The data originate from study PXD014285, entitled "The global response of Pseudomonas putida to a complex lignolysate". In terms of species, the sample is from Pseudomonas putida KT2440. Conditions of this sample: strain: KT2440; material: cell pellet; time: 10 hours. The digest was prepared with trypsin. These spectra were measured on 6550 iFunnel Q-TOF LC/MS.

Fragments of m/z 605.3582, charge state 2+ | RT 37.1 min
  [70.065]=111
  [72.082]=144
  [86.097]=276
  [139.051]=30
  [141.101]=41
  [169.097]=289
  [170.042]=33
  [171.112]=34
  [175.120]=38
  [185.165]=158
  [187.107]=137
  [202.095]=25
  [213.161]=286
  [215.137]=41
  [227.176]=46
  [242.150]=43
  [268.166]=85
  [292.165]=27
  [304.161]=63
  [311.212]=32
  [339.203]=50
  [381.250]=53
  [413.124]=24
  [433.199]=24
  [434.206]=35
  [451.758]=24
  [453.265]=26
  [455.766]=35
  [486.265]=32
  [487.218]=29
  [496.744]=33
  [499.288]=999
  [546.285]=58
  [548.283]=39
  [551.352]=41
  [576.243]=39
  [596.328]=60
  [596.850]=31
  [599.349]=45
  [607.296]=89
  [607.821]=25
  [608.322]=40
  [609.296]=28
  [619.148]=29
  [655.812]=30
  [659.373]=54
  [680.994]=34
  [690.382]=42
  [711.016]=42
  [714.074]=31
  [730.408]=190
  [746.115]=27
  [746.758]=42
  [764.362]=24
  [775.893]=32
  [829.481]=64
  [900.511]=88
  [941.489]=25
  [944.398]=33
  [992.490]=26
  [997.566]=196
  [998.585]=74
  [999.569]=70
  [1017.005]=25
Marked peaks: 175.12 (y1); 304.16 (y2); 433.20 (y3); 546.29 (y4); 659.37 (y5); 730.41 (y6); 829.48 (y7); 900.51 (y8); 997.57 (y9); 499.29 (y9(2+)); 213.16 (b2); 381.25 (b4); 551.35 (b6); 185.17 (a2); 596.85 (parent-NH3(2+)); 141.10 (PA-CO internal); 169.10 (PA internal); 171.11 (AV internal); 227.18 (IL internal); 242.15 (AVA internal); 268.17 (PAV internal); 339.20 (PAVA internal); 70.07 (imm. P); 72.08 (imm. V); 86.10 (imm. L/I)
Best candidate: VLPAVAILEER - very strong, 99%
Monoisotopic mass: 1208.7129 Da
Error: -9.1 ppm
Matched intensity: 70%
Cleavages seen: 9 of 10
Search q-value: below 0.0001
Measured neutral mass: 1208.702 Da